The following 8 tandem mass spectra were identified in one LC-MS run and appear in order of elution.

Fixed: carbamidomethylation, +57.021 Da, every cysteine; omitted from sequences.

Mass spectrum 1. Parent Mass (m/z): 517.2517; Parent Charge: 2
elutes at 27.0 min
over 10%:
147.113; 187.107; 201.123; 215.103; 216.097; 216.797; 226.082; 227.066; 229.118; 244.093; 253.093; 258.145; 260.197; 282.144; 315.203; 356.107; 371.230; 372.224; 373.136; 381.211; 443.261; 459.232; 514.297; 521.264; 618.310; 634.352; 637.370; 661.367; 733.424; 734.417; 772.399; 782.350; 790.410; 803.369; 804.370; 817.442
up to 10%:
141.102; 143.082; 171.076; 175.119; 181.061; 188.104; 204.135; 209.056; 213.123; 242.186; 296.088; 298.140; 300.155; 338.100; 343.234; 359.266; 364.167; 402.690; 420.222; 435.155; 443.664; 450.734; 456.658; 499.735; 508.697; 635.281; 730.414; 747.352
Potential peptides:
  DQEFAAGPAK - firm
Precursor mass error: +1.2 ppm | Species: Bos taurus | Measured neutral mass: 1032.489 Da | Stretches of unproven order: D1-Q2, P8-A9
Peak assignments:
201.123	y2-NH3
790.410	y8
661.367	y7
244.093	b2
514.297	y6
372.224	y4
147.113	y1
443.261	y5
227.066	b2-NH3
315.203	y3
373.136	b3
226.082	b2-H2O
356.107	b3-NH3
772.399	y8-H2O
216.097	a2
143.082	AA internal
450.734	y9-H2O^2+

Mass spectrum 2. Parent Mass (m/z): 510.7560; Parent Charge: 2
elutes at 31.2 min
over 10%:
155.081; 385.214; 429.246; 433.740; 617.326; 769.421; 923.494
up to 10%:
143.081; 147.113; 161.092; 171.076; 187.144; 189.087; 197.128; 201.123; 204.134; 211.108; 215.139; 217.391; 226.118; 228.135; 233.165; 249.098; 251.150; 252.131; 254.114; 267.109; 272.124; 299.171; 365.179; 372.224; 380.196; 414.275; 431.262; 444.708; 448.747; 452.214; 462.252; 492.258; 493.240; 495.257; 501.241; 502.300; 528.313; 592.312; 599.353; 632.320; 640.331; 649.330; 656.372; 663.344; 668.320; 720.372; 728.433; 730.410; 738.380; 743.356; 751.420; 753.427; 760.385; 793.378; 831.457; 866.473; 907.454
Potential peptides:
  VQAEMDSIK - good
Precursor mass error: +1.7 ppm | Species: Bos taurus | Measured neutral mass: 1019.497 Da | Stretches of unproven order: V1-Q2, E4-M5, D6-I8
Peak assignments:
793.378	y7
147.113	y1
462.252	y4
211.108	b2-NH3
299.171	b3
228.135	b2
452.214	y8-H2O^2+

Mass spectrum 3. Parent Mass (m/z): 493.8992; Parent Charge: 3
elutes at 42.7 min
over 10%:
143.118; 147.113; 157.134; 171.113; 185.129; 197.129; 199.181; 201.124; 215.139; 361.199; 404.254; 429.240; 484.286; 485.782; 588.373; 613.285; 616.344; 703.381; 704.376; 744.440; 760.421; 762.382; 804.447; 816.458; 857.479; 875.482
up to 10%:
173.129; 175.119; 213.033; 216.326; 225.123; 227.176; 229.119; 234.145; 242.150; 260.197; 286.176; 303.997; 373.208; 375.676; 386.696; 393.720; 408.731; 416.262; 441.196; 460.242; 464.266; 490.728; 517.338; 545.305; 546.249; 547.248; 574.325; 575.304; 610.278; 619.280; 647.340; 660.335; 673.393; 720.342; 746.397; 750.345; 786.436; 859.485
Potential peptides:
  EIEQVMHHDWR - good
Precursor mass error: +2.2 ppm | Species: Bos taurus | Measured neutral mass: 1478.676 Da | Stretches of unproven order: E1-I2, E3-Q4, H8-D9
Peak assignments:
361.199	y2
215.139	a2
613.285	y4
610.278	y9-H2O^2+
175.119	y1
441.196	y6^2+
490.728	y7^2+
546.249	y8-NH3^2+
375.676	y5^2+
619.280	y9^2+
750.345	y5
225.123	b2-H2O
Likely interfering peptide: AVLSAEQLR (2+, m/z 493.78): b2 171.113, y3 416.262, y4 545.305, y5 616.344, y7 816.458

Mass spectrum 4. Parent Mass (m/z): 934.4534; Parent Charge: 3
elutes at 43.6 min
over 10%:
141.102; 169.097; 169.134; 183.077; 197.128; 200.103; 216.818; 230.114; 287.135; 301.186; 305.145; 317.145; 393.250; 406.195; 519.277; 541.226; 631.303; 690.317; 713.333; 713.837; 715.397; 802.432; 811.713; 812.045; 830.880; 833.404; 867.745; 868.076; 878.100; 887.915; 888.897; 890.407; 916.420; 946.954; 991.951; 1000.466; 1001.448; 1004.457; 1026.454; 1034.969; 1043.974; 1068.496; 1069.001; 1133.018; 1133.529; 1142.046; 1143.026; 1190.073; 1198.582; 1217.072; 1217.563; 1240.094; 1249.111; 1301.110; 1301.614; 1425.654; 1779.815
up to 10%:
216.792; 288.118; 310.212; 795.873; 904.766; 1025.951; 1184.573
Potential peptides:
  EAGGAKPTEGAEGPEHAANGPASPVLTQSA - good
Precursor mass error: +4.3 ppm | Species: Bos taurus | Measured neutral mass: 2800.338 Da | Stretches of unproven order: E1-A2, G3-A18, P21-A22, P24-V25, Q28-A30
Peak assignments:
1043.974	b23^2+
1034.969	b23-H2O^2+
1142.046	b25^2+
1301.614	y28^2+ isotope
230.114	a3
1198.582	b26^2+
1000.466	b22^2+
916.420	b20^2+
1133.529	b25-NH3^2+
715.397	y7
183.077	b2-H2O
305.145	y3
887.915	b19^2+
1301.110	y28^2+
287.135	y3-H2O
406.195	y4
1133.018	b25-H2O^2+
830.880	b18^2+
317.145	TQS internal
1249.111	b27^2+
991.951	b22-NH3^2+
519.277	y5
1190.073	b26-NH3^2+
802.432	y8
1240.094	b27-H2O^2+
310.212	PVL internal
288.118	y3-NH3

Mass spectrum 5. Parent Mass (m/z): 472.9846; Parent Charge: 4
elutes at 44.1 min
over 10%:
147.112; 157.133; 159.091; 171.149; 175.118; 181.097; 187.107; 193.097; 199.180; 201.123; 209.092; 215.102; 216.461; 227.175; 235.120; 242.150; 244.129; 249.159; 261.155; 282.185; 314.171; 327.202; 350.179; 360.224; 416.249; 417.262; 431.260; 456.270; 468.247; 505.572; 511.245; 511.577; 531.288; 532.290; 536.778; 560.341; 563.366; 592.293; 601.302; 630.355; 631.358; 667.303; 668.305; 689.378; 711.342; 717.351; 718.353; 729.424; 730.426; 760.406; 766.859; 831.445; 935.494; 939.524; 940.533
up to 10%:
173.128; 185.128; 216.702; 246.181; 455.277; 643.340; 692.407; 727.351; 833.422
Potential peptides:
  EPIQGYEHNEEFLRK - good
Precursor mass error: -1.2 ppm | Species: Bos taurus | Measured neutral mass: 1887.909 Da | Stretches of unproven order: E1-Q4, G5-Y6, N9-E10, F12-R14
Peak assignments:
209.092	b2-H2O
766.859	y12-NH3^2+
536.778	y8^2+
563.366	y4
147.112	y1
601.302	y9^2+
711.342	y11^2+
592.293	y9-H2O^2+
282.185	y4^2+
468.247	b4
935.494	y7
692.407	y5

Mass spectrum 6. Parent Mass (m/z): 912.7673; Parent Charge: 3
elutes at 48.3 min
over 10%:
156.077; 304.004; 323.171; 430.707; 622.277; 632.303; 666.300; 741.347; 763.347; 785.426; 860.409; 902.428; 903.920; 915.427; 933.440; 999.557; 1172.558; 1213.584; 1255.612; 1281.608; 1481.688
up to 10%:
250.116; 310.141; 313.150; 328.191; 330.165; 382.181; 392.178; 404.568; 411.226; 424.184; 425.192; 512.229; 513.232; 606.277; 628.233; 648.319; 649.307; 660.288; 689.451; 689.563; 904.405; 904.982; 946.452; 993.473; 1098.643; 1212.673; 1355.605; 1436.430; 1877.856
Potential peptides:
  HATPGPSPTSPPQPPDPSQPPPGPMQH - good
Precursor mass error: +1.4 ppm | Measured neutral mass: 2735.280 Da | Stretches of unproven order: H1-S7, P8-S10, P11-Q13, P14-D16, P17-Q19, P22-G23, P24-Q26
Peak assignments:
741.347	y14^2+
1255.612	b13
860.409	y8
933.440	b10
902.428	y17^2+
430.707	y8^2+
323.171	PPQ internal
156.077	y1
1481.688	y14
915.427	b10-H2O
763.347	y7
666.300	y6
1172.558	y11
632.303	PPQPPD internal
310.141	PPD internal
512.229	y4
382.181	y7^2+
313.150	PSQ internal
648.319	b7

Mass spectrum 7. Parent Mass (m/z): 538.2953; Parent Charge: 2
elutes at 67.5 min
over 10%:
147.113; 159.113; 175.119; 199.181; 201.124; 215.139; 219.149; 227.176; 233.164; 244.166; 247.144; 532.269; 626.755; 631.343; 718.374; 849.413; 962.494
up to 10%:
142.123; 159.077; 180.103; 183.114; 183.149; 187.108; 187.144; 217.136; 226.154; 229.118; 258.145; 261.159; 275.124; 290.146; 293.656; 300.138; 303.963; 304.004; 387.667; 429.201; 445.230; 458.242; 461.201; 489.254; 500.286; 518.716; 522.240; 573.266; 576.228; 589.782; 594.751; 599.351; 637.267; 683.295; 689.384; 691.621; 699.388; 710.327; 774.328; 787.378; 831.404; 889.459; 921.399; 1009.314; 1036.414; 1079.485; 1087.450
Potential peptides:
  IIMSVLEDR - firm
Precursor mass error: +1.6 ppm | Species: Bos taurus | Measured neutral mass: 1074.576 Da | Stretches of unproven order: L6-E7
Peak assignments:
849.413	y7
199.181	a2
718.374	y6
227.176	b2
532.269	y4
175.119	y1
631.343	y5
962.494	y8
290.146	y2
831.404	y7-H2O
Likely interfering peptide: VFITDDFHDM[Oxidation]MPK (3+, m/z 537.91): y1 147.113, y2 244.166, b2 247.144, y4 522.240, y5 637.267, y6 774.328, y7 921.399

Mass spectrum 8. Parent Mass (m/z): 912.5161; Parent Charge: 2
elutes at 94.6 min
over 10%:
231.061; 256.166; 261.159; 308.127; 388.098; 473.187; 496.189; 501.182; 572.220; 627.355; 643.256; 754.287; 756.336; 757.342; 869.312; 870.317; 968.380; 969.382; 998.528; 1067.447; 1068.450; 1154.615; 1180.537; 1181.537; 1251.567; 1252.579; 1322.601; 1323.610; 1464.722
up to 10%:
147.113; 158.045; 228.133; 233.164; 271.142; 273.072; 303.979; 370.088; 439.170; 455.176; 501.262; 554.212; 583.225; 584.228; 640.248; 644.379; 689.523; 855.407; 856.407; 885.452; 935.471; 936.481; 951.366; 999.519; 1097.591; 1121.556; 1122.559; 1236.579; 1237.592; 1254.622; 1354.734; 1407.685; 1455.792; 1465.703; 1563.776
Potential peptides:
  AAILTTVGVLEEPLGNAR - good
Precursor mass error: +1.3 ppm | Species: Bos taurus | Measured neutral mass: 1823.018 Da | Stretches of unproven order: A1-I3, T6-V7, P13-R18
Peak assignments:
1154.615	y11
256.166	b3
998.528	y9
627.355	y6
885.452	y8
1455.792	y14
1097.591	y10
1354.734	y13

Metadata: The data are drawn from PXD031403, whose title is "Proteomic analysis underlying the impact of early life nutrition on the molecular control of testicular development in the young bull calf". The origin of the sample is Bos taurus. Recorded for this sample: material: testes parenchyma. Digested with trypsin. Instrument: Q Exactive, HCD.